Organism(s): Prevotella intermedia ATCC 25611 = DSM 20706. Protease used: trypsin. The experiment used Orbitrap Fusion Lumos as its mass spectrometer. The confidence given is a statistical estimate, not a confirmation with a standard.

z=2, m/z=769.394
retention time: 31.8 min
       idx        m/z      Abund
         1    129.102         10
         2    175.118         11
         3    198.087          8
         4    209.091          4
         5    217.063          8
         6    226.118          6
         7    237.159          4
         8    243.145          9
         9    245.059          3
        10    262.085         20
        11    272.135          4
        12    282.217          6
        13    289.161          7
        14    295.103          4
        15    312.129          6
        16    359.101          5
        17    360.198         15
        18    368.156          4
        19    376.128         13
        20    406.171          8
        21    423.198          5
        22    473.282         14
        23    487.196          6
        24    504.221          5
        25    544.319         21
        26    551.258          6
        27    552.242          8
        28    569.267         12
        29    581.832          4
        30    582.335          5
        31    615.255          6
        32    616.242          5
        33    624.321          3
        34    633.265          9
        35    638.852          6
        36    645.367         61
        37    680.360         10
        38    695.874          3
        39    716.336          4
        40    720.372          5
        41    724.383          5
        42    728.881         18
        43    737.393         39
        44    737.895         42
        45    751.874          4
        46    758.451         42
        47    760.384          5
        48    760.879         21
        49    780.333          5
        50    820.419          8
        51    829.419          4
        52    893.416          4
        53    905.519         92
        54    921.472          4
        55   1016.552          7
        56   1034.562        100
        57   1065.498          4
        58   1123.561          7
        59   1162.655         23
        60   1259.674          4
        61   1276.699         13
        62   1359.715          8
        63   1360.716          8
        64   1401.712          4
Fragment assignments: y1 = 175.118, y2 = 289.161, y3 = 360.198, y4 = 473.282, y5 = 544.319, y6 = 645.367, y7 = 758.451, y8 = 905.519, y9 = 1034.562, y10 = 1162.655, y10++ = 581.832, y11 = 1276.699, y11++ = 638.852, y12++ = 695.874, b2 = 262.085, b3 = 376.128, b4 = 504.221, b5 = 633.265, b6 = 780.333, b7 = 893.416, b9 = 1065.498, y2-NH3 = 272.135, y9-H2O = 1016.552, y11-NH3 = 1259.674, b2-CH4SO = 198.087, b2-NH3 = 245.059, b3-CH4SO = 312.129, b3-NH3 = 359.101, b4-NH3 = 487.196, b5-CH4SO = 569.267, b5-H2O = 615.255, b5-NH3 = 616.242, b6-CH4SO = 716.336, b7-CH4SO = 829.419, parent-CH4SO++ = 737.393, parent-H2O++ = 760.384, parent-NH3++ = 760.879, int NK = 243.145, y10++ isotope = 582.335, parent-CH4SO++ isotope = 737.895
Assignment: M[+15.9949]NNKEFITALANR
ID confidence: 99%
PTMs: oxidation on M1; Molecular formula: C65H108N20O21S; Matched intensity: 81%; Backbone bonds with an ion: 12 of 12; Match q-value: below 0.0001; Residues the ladder does not order: none